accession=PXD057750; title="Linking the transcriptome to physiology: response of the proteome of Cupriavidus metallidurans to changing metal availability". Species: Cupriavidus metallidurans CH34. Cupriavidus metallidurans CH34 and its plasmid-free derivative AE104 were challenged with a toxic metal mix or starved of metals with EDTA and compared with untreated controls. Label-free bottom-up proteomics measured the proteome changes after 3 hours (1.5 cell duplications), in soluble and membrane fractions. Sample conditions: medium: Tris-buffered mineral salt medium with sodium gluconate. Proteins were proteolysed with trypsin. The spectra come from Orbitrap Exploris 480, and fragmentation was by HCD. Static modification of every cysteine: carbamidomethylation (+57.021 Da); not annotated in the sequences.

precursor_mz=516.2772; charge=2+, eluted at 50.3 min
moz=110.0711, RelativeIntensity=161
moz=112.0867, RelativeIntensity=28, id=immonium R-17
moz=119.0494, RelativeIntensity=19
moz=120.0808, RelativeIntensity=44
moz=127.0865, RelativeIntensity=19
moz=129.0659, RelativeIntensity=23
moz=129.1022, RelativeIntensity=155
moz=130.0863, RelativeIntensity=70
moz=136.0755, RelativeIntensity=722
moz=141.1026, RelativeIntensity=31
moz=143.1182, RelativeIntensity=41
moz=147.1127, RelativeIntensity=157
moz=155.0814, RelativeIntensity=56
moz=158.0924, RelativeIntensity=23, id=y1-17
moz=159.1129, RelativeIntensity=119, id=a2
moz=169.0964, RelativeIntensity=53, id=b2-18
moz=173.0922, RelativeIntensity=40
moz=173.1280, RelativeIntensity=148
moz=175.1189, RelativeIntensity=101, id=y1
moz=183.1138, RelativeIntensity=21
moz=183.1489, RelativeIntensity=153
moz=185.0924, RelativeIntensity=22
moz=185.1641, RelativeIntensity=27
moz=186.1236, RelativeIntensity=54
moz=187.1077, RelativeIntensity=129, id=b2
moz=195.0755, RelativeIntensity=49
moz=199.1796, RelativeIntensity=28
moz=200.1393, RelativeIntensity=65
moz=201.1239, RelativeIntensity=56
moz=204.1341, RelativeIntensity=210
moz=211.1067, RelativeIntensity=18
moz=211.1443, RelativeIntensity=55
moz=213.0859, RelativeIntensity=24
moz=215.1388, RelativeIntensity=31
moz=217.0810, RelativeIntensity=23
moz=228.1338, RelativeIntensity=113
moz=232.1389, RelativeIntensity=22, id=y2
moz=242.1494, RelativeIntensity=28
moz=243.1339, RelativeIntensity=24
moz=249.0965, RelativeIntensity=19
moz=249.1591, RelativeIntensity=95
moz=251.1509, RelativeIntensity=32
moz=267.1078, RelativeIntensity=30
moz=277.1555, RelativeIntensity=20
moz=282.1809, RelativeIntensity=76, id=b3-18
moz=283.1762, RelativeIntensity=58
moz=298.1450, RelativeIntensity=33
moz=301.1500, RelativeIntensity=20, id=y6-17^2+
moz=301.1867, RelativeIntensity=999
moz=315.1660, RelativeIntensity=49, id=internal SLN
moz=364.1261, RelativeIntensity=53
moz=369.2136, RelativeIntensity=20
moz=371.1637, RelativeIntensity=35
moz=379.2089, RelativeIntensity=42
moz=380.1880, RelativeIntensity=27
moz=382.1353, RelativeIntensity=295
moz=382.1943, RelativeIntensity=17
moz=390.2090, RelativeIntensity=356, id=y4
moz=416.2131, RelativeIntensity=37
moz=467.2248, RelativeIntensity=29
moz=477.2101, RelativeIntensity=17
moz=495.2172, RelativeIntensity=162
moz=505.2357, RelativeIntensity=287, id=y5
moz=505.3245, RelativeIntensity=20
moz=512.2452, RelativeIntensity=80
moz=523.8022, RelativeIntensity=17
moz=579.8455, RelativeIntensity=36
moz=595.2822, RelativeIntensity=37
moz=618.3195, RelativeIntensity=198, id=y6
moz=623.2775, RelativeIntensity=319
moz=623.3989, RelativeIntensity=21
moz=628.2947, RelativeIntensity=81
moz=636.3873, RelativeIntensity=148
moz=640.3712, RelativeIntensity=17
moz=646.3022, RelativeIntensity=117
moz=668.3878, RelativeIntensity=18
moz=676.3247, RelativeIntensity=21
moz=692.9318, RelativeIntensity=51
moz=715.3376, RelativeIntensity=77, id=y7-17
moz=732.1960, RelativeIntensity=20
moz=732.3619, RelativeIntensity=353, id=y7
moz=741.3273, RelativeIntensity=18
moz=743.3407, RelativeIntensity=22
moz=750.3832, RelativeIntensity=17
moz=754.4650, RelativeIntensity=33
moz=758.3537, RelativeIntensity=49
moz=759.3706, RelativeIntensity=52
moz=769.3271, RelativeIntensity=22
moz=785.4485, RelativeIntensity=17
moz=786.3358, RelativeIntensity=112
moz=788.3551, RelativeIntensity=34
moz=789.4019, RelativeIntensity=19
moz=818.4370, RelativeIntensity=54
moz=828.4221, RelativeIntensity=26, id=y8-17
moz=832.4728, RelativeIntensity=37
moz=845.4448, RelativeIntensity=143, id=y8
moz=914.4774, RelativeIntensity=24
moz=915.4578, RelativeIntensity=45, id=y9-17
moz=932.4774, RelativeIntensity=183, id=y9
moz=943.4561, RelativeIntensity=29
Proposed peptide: VSLNLDGTGR, probability 0.99
Share of listed intensity explained: 27% | Cleavages seen: 8 of 9 | Neutral mass: 1030.540 Da